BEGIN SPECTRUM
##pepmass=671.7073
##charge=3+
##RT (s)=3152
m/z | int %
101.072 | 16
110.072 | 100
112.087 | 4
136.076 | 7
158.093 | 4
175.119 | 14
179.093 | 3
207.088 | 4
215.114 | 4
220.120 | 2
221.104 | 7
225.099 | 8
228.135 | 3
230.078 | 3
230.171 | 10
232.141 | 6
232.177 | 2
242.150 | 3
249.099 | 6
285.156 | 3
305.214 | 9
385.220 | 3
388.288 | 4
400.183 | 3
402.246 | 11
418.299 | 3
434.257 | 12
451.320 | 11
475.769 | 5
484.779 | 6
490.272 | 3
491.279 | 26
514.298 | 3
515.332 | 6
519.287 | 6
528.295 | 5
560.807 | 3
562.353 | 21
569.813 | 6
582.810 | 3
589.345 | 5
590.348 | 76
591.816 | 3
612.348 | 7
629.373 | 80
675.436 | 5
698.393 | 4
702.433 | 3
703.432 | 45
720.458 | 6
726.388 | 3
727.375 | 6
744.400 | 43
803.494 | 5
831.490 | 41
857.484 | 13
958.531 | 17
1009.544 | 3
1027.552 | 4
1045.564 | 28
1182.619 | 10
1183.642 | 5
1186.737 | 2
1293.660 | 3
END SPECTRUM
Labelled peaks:
175.119: y1
232.141: y2
402.246: y4
515.332: y5
629.373: y6
744.400: y7
857.484: y8
958.531: y9
1045.564: y10
1182.619: y11
591.816: y11²⁺
434.257: b1
491.279: b2
590.348: b3
703.432: b4
831.490: b5
484.779: b6²⁺
528.295: b7²⁺
158.093: y1-NH3
215.114: y2-NH3
385.220: y4-NH3
612.348: y6-NH3
727.375: y7-NH3
1027.552: y10-H2O
582.810: y11-H2O²⁺
1293.660: y12-NH3
475.769: b6-H2O²⁺
519.287: b7-H2O²⁺
569.813: b8-H2O²⁺
562.353: a3
675.436: a4
803.494: a5
207.088: int HS-H2O
225.099: int HS
228.135: int NL
230.078: int N(deam)N
242.150: int IQ
285.156: int NLG
400.183: int N(deam)NLG
101.072: Imm-Q
110.072: Imm-H
112.087: Imm-R-NH3
305.214: cleaved tag
Sequences that fit:
1) (tmtpro)-EGVIQHSTIN(deam)NLGIGR (confidence 99%)
Modified residues: a TMTpro tag on the N-terminus and deamidation on N10
Elemental formula: C80[13C]7H146N24[15N]2O28
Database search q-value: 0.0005
Observed mass: 2012.100 Da
Order not fixed by the main ion series: G13-I14

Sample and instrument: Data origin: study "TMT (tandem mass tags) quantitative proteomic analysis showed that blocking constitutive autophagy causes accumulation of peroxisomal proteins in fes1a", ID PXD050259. Biological source: Arabidopsis thaliana. Sample conditions: material: seedlings; medium: MS solid medium. Enzyme used for proteolysis: trypsin. Instrument = Q Exactive HF; fragmentation = HCD.